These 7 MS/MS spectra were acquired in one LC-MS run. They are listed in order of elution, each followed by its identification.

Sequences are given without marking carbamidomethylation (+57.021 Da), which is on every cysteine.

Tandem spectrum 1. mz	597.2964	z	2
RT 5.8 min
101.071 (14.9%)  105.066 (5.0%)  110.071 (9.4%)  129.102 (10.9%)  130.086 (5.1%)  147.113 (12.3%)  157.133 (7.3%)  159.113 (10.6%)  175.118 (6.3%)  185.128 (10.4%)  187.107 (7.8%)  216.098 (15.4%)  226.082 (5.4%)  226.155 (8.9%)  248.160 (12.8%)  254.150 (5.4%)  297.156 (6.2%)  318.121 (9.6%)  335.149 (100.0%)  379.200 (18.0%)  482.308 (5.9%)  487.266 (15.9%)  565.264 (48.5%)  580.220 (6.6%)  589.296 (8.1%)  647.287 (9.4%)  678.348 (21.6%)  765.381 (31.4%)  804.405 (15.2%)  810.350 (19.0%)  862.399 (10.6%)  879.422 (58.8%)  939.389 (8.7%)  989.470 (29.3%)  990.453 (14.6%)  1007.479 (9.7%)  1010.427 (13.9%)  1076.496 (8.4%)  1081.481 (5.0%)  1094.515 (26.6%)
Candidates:
#1 VSQNSLGEMTK - 0.99
Explained peaks:
mz,ion
101.071,immonium Q
129.102,y1-H2O+
130.086,y1-NH3+
147.113,y1+
159.113,a2+
187.107,b2+
216.098,int SQ
248.160,y2+
297.156,b3-H2O+
379.200,y3+
565.264,y5+
678.348,y6+
765.381,y7+
862.399,y8-NH3+
879.422,y8+
989.470,y9-H2O+
990.453,y9-NH3+
1007.479,y9+
1076.496,y10-H2O+
1094.515,y10+

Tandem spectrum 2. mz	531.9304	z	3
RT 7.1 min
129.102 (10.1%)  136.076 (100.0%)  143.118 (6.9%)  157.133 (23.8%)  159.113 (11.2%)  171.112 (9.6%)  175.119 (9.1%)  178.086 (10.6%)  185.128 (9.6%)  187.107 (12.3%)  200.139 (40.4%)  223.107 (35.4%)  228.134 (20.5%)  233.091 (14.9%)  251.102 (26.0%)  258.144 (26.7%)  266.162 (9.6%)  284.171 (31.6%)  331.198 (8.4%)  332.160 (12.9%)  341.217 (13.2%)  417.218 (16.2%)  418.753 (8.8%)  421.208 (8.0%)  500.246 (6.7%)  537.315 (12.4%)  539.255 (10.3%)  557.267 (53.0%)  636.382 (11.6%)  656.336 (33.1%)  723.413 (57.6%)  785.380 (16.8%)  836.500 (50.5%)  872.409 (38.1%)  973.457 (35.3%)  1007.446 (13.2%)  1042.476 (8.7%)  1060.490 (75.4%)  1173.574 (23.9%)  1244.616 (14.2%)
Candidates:
#1 YSVAISTSEVGTDHK - 0.99
Explained peaks:
mz,ion
129.102,y1-H2O+
136.076,immonium Y
143.118,int VA-CO
157.133,int AI-CO
159.113,int SV-CO
171.112,int VA
185.128,int AI
187.107,int SV
223.107,a2+
233.091,b2-H2O+
251.102,b2+
258.144,int SVA
266.162,y2-H2O+
284.171,y2+
332.160,b3-H2O+
421.208,b4+
500.246,y4+
539.255,y5-H2O+
557.267,y5+
656.336,y6+
785.380,y7+
872.409,y8+
973.457,y9+
1042.476,y10-H2O+
1060.490,y10+
1173.574,y11+
1244.616,y12+

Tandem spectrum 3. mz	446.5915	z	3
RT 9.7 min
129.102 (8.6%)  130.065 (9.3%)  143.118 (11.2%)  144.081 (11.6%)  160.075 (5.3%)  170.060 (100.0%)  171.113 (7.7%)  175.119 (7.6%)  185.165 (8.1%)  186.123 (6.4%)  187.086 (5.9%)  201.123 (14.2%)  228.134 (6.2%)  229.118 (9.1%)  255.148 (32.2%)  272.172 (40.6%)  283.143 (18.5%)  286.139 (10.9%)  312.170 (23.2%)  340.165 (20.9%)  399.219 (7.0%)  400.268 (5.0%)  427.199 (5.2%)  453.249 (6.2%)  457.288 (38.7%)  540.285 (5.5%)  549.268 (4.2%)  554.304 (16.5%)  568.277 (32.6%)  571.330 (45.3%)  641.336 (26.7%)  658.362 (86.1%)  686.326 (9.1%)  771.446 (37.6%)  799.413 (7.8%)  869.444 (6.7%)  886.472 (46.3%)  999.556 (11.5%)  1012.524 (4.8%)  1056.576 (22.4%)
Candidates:
#1 VLLNVIHECLK - 0.90
Explained peaks:
mz,ion
129.102,y1-H2O+
185.165,a2+
549.268,y4+
554.304,y9-H2O++
686.326,y5+
799.413,y6+
1012.524,y8+

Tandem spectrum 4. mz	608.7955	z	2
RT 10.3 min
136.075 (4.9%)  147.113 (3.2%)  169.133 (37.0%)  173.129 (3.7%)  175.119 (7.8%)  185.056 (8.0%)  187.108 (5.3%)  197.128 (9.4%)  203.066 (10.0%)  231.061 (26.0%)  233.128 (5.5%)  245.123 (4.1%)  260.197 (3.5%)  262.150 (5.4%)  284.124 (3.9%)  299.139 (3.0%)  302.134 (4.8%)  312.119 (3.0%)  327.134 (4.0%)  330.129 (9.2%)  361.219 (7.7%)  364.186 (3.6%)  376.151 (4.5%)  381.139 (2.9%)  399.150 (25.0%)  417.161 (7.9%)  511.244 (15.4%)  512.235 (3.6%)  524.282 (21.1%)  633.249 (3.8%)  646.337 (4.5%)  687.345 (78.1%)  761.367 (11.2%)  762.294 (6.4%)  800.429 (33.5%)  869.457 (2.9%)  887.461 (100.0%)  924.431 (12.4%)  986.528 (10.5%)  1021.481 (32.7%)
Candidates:
#1 DDVSIYYVSR - 0.99
Explained peaks:
mz,ion
136.075,immonium Y
175.119,y1+
187.108,int VS
203.066,a2+
231.061,b2+
245.123,y2-NH3+
262.150,y2+
299.139,int YY-CO
302.134,a3+
312.119,b3-H2O+
327.134,int YY
330.129,b3+
361.219,y3+
364.186,int SIY
399.150,b4-H2O+
417.161,b4+
512.235,b5-H2O+
524.282,y4+
687.345,y5+
800.429,y6+
869.457,y7-H2O+
887.461,y7+
986.528,y8+

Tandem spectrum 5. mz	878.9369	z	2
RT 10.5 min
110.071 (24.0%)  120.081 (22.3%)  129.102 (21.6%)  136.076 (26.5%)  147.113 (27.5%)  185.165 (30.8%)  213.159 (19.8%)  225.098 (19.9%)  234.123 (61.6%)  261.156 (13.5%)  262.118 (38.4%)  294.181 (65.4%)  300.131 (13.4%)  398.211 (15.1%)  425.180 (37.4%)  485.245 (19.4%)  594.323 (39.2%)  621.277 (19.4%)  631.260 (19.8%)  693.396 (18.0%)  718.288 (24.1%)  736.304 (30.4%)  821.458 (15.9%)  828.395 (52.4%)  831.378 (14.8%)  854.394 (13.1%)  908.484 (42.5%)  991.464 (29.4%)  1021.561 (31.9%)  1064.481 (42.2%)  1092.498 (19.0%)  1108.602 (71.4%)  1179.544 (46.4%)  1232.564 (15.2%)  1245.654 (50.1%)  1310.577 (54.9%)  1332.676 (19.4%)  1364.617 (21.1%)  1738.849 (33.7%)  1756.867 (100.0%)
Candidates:
#1 NFYSHSLSGAVSNVFK - 0.99
Explained peaks:
mz,ion
110.071,immonium H
120.081,immonium F
129.102,y1-H2O+
136.076,immonium Y
147.113,y1+
225.098,int SH
234.123,a2+
262.118,b2+
294.181,y2+
425.180,b3+
594.323,y5+
631.260,b5-H2O+
693.396,y6+
718.288,b6-H2O+
736.304,b6+
821.458,y8+
831.378,b7-H2O+
908.484,y9+
1021.561,y10+
1064.481,b10+
1108.602,y11+
1232.564,b12-H2O+
1245.654,y12+
1332.676,y13+
1364.617,b13+
1756.867,precursor+
Apparently also in the isolation window: VLGQNVMMGPNSVMSTYGSQASHNK [z=3] - b2+ 213.159, y2+ 261.156, y3+ 398.211, y4+ 485.245, y8+ 828.395, y9+ 991.464, y10+ 1092.498, y11+ 1179.544, y12+ 1310.577

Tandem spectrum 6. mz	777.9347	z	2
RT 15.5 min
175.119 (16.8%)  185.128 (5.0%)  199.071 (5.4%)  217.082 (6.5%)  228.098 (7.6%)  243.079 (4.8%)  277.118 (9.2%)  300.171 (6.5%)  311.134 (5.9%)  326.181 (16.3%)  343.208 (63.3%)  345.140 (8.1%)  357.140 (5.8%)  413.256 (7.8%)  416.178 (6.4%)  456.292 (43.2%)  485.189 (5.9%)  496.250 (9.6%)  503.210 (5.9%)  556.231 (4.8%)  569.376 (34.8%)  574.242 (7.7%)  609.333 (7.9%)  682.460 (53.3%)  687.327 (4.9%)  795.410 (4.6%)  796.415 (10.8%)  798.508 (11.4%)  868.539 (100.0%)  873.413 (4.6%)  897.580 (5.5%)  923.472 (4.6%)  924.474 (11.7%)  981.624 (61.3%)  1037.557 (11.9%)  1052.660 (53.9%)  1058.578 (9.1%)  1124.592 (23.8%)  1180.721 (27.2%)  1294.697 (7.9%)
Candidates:
#1 ASSEQALWLLLPAR - 0.99
Explained peaks:
mz,ion
175.119,y1+
185.128,int AL
199.071,int SE-H2O
217.082,int SE
228.098,b3-H2O+
300.171,int LW
326.181,y3-NH3+
343.208,y3+
345.140,int SEQ
357.140,b4-H2O+
413.256,int LWL
416.178,int SEQA
456.292,y4+
503.210,b5+
556.231,b6-H2O+
569.376,y5+
574.242,b6+
682.460,y6+
687.327,b7+
868.539,y7+
873.413,b8+
981.624,y8+
1052.660,y9+
1180.721,y10+

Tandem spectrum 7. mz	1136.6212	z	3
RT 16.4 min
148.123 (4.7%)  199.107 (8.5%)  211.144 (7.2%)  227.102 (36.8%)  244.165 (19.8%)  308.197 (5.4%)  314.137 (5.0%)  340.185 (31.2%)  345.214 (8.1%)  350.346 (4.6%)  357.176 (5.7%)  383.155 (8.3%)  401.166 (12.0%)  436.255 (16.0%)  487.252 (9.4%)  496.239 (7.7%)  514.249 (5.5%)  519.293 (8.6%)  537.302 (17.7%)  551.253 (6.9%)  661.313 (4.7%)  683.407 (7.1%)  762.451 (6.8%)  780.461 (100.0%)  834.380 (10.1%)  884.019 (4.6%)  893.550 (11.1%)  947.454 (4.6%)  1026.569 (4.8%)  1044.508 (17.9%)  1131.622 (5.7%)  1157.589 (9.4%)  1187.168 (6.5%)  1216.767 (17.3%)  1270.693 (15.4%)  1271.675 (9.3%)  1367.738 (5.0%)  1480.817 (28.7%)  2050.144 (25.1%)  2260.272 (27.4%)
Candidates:
#1 SSPELFSSTVLPLPADSPTHQPLLLPPLQTPK - 0.90
Explained peaks:
mz,ion
199.107,int PT
211.144,int LP
227.102,int PE
244.165,y2+
308.197,int PLP
314.137,int SPE
340.185,int PEL
345.214,y3+
383.155,b4-H2O+
401.166,b4+
436.255,int PPLQ
487.252,int PELF
496.239,b5-H2O+
514.249,b5+
537.302,int PPLQT
661.313,b6+
683.407,y6+
762.451,y7-H2O+
780.461,y7+
884.019,y16++
893.550,y8+
1187.168,y22++
1216.767,y11+
2050.144,y19+
2260.272,y21+

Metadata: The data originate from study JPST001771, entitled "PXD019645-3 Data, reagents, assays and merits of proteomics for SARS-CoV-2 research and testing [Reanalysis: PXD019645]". The digestion used trypsin. Instrument: Orbitrap Fusion Lumos.